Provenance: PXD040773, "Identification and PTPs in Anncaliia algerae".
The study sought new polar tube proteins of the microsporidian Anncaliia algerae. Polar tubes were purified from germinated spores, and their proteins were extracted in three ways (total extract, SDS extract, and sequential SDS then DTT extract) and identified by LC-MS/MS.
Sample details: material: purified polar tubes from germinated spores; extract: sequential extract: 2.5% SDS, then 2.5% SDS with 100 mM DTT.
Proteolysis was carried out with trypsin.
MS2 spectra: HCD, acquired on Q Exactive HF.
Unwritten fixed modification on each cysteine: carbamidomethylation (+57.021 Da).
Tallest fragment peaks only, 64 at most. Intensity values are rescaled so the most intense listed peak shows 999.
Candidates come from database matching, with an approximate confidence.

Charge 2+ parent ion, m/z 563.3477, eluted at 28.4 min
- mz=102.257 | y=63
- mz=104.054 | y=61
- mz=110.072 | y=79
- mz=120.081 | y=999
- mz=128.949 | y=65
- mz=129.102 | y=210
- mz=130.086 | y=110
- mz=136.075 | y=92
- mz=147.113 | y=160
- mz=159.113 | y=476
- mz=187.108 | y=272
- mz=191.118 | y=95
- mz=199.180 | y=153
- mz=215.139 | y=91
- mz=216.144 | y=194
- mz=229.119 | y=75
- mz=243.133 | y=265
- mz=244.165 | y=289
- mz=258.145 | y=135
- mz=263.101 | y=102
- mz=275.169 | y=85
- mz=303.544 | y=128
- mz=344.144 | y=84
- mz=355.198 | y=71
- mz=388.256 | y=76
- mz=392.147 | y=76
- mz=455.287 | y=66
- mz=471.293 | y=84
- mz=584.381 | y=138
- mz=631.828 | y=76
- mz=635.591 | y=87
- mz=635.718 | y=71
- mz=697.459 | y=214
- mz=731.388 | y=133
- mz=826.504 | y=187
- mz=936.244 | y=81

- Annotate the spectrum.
  - y1-18, 129.10
- y1-17, 130.09
- y1, 147.11
- a2, 159.11
- b2, 187.11
- y2, 244.17
- y3-17, 355.20
- int. VIEI, 455.29
- y4, 471.29
- y5, 584.38
- y6, 697.46
- y7, 826.50

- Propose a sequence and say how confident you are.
  SVIEIIVQPK
Confidence: almost certain

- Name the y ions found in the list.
  y1, y2, y4, y5, y6 and y7.

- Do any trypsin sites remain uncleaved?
  No site was missed.